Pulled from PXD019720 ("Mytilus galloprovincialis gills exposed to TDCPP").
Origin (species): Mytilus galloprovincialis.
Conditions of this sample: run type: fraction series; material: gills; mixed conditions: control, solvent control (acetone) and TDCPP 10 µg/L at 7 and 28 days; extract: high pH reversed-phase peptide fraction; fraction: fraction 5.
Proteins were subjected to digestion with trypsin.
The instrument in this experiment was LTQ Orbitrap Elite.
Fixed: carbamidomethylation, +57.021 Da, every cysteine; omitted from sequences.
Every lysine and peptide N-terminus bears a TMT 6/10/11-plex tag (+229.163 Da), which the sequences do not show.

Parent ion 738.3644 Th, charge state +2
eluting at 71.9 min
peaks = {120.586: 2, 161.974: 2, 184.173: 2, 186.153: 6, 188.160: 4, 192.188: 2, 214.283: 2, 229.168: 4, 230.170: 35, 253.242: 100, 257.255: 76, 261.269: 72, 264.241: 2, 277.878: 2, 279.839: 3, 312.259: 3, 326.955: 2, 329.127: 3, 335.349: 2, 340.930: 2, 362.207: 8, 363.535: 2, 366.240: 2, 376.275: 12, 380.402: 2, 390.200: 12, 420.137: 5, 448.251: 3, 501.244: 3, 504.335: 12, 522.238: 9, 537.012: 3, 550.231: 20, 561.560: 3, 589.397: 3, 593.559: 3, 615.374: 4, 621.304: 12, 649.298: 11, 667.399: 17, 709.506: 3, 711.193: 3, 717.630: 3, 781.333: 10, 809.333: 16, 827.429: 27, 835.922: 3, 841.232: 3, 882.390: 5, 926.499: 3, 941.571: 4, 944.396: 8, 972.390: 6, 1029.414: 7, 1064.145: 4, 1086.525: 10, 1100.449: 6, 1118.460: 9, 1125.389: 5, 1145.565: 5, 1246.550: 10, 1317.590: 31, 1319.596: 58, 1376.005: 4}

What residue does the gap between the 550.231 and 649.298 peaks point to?
That is a gap of 99.067, so it matches valine (V) (residue mass 99.068).

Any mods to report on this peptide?
No reportable modification.

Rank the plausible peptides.
CCVCYGAK
P(correct): 99%

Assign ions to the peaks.
230.170 -> cleaved tag; 362.207 -> a1; 376.275 -> y1; 390.200 -> b1; 420.137 -> int. CVC; 504.335 -> y3; 522.238 -> a2; 550.231 -> b2; 621.304 -> a3; 649.298 -> b3; 667.399 -> y4; 781.333 -> a4; 809.333 -> b4; 827.429 -> y5; 926.499 -> y6; 944.396 -> a5; 972.390 -> b5; 1029.414 -> b6; 1086.525 -> y7; 1100.449 -> b7

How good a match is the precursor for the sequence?
Referenced to the computed m/z of 738.3641, the error is +0.4 ppm.